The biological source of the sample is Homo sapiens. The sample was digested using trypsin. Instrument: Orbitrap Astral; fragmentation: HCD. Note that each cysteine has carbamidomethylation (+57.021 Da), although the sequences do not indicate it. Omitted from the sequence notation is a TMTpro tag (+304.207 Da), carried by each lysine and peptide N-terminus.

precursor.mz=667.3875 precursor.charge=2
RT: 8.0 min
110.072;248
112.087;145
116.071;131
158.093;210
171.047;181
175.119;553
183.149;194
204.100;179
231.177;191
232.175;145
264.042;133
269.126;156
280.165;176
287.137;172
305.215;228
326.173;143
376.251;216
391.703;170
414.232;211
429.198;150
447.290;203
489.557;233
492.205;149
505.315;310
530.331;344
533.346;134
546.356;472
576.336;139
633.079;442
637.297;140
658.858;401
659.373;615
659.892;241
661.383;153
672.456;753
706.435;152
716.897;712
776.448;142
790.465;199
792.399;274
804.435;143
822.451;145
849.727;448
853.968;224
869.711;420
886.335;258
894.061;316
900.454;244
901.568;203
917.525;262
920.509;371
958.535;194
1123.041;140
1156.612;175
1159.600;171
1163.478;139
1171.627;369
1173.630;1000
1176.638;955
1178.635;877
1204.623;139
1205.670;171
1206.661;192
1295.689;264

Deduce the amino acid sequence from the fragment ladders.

A neutral mass of 1332.760 Da follows from the precursor at m/z 667.3875 with charge 2+.

y ladder from the C-terminus, baseline water + proton = 19.018:
y1 175.119: +156.101 = R
y 530.331: +355.212 = an unresolved gap
y 659.373: +129.042 = E
y 958.535: +299.162 = a gap consistent with L/I + W
MH+ minus the last y ion: 375.23 = A with the terminal +304.21

b-ion ladder, read starting at the N-terminus, from a single proton (1.007):
b1 376.251: +375.244 = A with the terminal +304.21
b2 447.290: +71.039 = A
b3 546.356: +99.066 = V
b5 804.435: +258.079 = possibly E + E
b6 917.525: +113.090 = L/I
Going from the last b ion to the whole peptide (MH+ minus water): 398.23 = an unresolved gap

Joining the ladders at b 546.356 and y 659.373: 129.05 = E
Joining the ladders at b 917.525 and y 175.119: 242.13 = a gap consistent with E + L/I

These steps get as far as AAVEEL[gap 242.13]R, leaving the gaps open. Any L could be I.

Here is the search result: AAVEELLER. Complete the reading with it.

242.13 Da is LE, whose residues add up to 242.127.
Peptide mass: 1332.757 Da (calculated).

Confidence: high
Peak assignments:
ion	m/z
immonium R-NH3	112.087
y(1)-NH3	158.093
y(1)	175.119
y(2)-NH3	287.137
tag ion	305.215
b(1)	376.251
b(2)	447.290
y(4)	530.331
b(3)	546.356
y(5)	659.373
a(5)	776.448
b(5)	804.435
b(6)	917.525
y(8)	958.535